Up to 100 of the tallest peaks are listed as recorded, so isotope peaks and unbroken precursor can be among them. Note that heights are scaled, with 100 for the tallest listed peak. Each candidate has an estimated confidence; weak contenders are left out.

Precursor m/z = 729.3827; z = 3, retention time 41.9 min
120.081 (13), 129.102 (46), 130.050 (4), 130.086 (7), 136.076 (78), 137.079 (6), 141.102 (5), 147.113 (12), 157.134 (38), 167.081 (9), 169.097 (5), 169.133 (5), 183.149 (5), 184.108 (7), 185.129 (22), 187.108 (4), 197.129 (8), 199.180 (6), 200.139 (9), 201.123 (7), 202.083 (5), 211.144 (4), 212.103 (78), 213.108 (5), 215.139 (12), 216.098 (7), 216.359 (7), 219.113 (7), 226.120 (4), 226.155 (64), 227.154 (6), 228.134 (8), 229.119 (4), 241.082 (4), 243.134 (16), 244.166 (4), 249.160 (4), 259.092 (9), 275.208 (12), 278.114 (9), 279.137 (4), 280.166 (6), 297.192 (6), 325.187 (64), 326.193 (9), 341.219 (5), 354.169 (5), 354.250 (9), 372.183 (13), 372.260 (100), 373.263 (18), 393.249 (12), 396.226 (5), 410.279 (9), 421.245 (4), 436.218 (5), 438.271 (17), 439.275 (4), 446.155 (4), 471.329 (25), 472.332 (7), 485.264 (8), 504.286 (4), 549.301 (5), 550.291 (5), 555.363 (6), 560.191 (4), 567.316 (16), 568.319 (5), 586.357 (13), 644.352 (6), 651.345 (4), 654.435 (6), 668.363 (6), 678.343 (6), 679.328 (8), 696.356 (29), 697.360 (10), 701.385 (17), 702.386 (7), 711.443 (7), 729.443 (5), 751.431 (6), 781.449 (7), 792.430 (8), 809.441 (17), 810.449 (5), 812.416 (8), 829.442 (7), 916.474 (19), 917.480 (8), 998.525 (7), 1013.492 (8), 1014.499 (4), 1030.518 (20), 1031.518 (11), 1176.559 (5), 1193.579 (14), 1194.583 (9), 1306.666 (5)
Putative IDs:
1) IAPNLLEELYNSQDDVPKK (confidence 0.99)
Chemical formula: C97H156N24O33
Calculated mass: 2185.1267 Da
Precursor mass error: -0.2 ppm
Intensity explained: 58%
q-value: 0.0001
From protein: Transaldolase (AA0117_g5183, A0A177DIQ1)
Position in protein: 245-263
Cleavage: one end was not made by the enzyme
Residues the ladder does not order: I1-A2, P3-N4, L5-E7
Peak annotations: y1-H2O at 129.102, y1-NH3 at 130.086, Imm-Y at 136.076, Imm-Y isotope at 137.079, y1 at 147.113, a2 at 157.134, b2 at 185.129, y2 at 275.208, internal PNL at 325.187, internal PNL isotope at 326.193, internal NLL at 341.219, y3-H2O at 354.250, y3 at 372.260, y3 isotope at 373.263, b4 at 396.226, internal PNLL at 438.271, internal PNLL isotope at 439.275, internal SQDD at 446.155, y4 at 471.329, y4 isotope at 472.332, internal LLEE at 485.264, internal PNLLE at 567.316, internal PNLLE isotope at 568.319, y5 at 586.357, internal PNLLEE at 696.356, internal PNLLEE isotope at 697.360, y6 at 701.385, y6 isotope at 702.386, b7 at 751.431, y7-NH3 at 812.416, y7 at 829.442, y8 at 916.474, y8 isotope at 917.480, y9-NH3 at 1013.492, y9-NH3 isotope at 1014.499, y9 at 1030.518, y9 isotope at 1031.518, y10-NH3 at 1176.559, y10 at 1193.579, y10 isotope at 1194.583, y11 at 1306.666

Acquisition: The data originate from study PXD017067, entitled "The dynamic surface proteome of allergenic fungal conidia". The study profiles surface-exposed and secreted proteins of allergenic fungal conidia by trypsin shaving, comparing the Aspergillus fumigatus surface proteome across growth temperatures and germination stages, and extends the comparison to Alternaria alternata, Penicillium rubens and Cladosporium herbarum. Live conidia washed in ammonium bicarbonate, shaved with trypsin for 5 min, filtered and dried; secreted proteins purified by C4 SPE and digested. Nano-RSLC C18 reversed-phase, Q Exactive Plus/HF, positive mode, Top10 DDA with HCD. Experimental condition: organism: Alternaria alternata; material: resting conidia. Digested with trypsin.